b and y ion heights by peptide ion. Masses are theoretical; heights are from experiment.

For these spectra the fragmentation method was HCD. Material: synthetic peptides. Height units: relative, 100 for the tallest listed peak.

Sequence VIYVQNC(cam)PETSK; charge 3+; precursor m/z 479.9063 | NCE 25
147.11 [32] (y1)
213.16 [100] (b2)
281.15 [32] (y5++)
335.19 [10] (y3)
376.22 [62] (b3)
475.29 [45] (b4)
482.21 [10] (y8++)
561.29 [77] (y5)
603.35 [45] (b5)
613.28 [15] (y10++)
717.39 [15] (b6)
721.32 [12] (y6)
835.36 [10] (y7)
963.42 [12] (y8)

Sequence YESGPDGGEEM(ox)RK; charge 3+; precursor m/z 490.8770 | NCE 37
147.11 [10] (y1)
293.11 [50] (b2)
303.21 [10] (y2)
383.18 [10] (y6++)
411.69 [50] (y7++)
450.25 [20] (y3)
469.21 [15] (y8++)
517.73 [100] (y9++)
546.24 [70] (y10++)
579.29 [20] (y4)
589.76 [45] (y11++)
654.28 [10] (y12++)
708.33 [15] (y5)
765.36 [25] (y6)
822.38 [75] (y7)
937.40 [50] (y8)
1034.46 [5] (y9)

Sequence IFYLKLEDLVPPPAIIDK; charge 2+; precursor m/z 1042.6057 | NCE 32
147.11 [3] (y1)
261.16 [18] (b2)
262.14 [4] (y2)
375.22 [5] (y3)
424.22 [27] (b3)
488.31 [3] (y4)
537.31 [6] (b4)
656.40 [8] (y6)
665.40 [4] (b5)
753.45 [17] (y7)
774.46 [1] (y14++)
778.49 [10] (b6)
850.50 [100] (y8)
907.53 [4] (b7)
949.57 [9] (y9)
1022.56 [5] (b8)
1062.66 [2] (y10)
1135.64 [4] (b9)
1177.68 [3] (y11)
1234.71 [9] (b10)
1306.73 [4] (y12)
1419.81 [4] (y13)
1547.90 [1] (y14)

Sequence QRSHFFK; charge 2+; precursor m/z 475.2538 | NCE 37
147.11 [40] (y1)
255.13 [20] (b4++)
285.17 [9] (b2)
294.18 [22] (y2)
328.67 [9] (b5++)
372.20 [5] (b3)
441.25 [4] (y3)
509.26 [100] (b4)
656.33 [20] (b5)
803.39 [6] (b6)

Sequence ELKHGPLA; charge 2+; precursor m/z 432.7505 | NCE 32
203.14 [32] (y2)
243.13 [13] (b2)
300.19 [32] (y3)
311.69 [13] (y6++)
331.68 [10] (b6++)
357.21 [27] (y4)
368.23 [43] (y7++)
388.23 [52] (b7++)
494.27 [52] (y5)
508.29 [5] (b4)
565.31 [38] (b5)
622.37 [100] (y6)
735.45 [11] (y7)
775.45 [8] (b7)

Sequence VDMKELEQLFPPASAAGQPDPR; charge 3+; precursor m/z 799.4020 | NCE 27
175.12 [3] (y1)
272.17 [69] (y2)
406.21 [3] (y8++)
484.25 [5] (y4)
487.24 [11] (b8++)
533.77 [4] (y11++)
543.78 [3] (b9++)
582.29 [100] (y12++)
603.28 [3] (b5)
612.31 [2] (y5)
617.31 [3] (b10++)
655.83 [5] (y13++)
669.33 [7] (y6)
716.36 [4] (b6)
740.37 [6] (y7)
793.40 [5] (b14++)
811.41 [4] (y8)
845.41 [4] (b7)
898.44 [5] (y9)
969.47 [5] (y10)
973.47 [17] (b8)
1066.53 [23] (y11)
1086.55 [18] (b9)
1163.58 [40] (y12)
1233.62 [32] (b10)
1310.65 [2] (y13)